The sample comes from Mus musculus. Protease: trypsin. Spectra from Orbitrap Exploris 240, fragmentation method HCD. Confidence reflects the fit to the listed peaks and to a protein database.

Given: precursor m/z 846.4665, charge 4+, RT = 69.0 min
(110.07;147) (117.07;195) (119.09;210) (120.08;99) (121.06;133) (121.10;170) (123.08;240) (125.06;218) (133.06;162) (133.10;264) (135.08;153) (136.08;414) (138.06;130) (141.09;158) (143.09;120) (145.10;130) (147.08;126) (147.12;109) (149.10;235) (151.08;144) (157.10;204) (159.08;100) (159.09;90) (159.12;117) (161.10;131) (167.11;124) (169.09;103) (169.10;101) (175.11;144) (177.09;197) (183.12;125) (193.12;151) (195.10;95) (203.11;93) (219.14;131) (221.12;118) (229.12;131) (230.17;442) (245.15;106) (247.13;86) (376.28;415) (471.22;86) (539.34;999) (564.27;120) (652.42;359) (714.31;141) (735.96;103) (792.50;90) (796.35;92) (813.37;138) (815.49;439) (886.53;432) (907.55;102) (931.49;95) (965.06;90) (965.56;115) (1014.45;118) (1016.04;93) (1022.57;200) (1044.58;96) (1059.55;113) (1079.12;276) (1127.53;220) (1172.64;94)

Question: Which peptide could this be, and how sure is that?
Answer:
  VENQENVSNLVIDDTELK[+229.1629]QVAYIYK[+229.1629], probability 0.99

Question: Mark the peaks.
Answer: 136.08 [Y immonium], 229.12 [b_2], 230.17 [tag ion], 376.28 [y_1], 471.22 [b_4], 539.34 [y_2], 652.42 [y_3], 714.31 [b_6], 735.96 [y_8++], 792.50 [y_9++], 796.35 [b_7-NH3], 813.37 [b_7], 815.49 [y_4], 886.53 [y_5], 907.55 [y_11++], 965.06 [y_12++], 965.56 [y_12++ isotope], 1014.45 [b_9], 1022.57 [y_13++], 1079.12 [y_14++], 1127.53 [b_10]

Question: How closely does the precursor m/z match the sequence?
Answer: Since the calculated m/z is 846.4591, the error works out to +8.7 ppm.